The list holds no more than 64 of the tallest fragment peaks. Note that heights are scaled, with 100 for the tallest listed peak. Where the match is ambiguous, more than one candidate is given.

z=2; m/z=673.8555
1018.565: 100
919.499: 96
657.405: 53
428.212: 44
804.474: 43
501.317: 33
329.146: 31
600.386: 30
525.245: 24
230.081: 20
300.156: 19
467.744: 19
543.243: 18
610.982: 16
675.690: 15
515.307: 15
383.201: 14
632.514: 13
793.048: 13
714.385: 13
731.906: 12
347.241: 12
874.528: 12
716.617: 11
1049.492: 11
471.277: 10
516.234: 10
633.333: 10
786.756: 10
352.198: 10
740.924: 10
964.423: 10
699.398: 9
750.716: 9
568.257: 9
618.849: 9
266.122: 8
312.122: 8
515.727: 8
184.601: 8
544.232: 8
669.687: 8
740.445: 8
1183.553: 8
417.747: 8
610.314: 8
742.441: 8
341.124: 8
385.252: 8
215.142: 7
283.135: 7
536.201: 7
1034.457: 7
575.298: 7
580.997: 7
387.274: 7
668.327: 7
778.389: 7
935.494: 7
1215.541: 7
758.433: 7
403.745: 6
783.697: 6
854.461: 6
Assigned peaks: b2+ 230.08; b3-NH3+ 312.12; b3+ 329.15; y3+ 387.27; b4+ 428.21; y4+ 501.32; b5+ 543.24; y5+ 600.39; y6+ 657.41; y7+ 804.47; y8+ 919.50; y9+ 1018.57
Peptide: NDVVDFGVNLVR
Match confidence: 99%
Modified residues: none | Mass error: -1.9 ppm | Explained intensity: 48% | Bonds covered: 8 of 11 | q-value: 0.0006 | Order not fixed by the main ion series: N1-D2, L10-R12

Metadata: The sample was sourced from Bos taurus. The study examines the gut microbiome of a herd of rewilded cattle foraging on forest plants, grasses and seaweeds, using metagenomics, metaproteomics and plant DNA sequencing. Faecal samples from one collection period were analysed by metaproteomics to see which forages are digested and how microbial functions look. The sample: material: feces; setting: rewilded free-ranging herd, forest and coastal foraging; extract: microbial cell protein, in-gel tryptic digest. Peptides were generated by digestion with trypsin. Recorded on timsTOF Pro.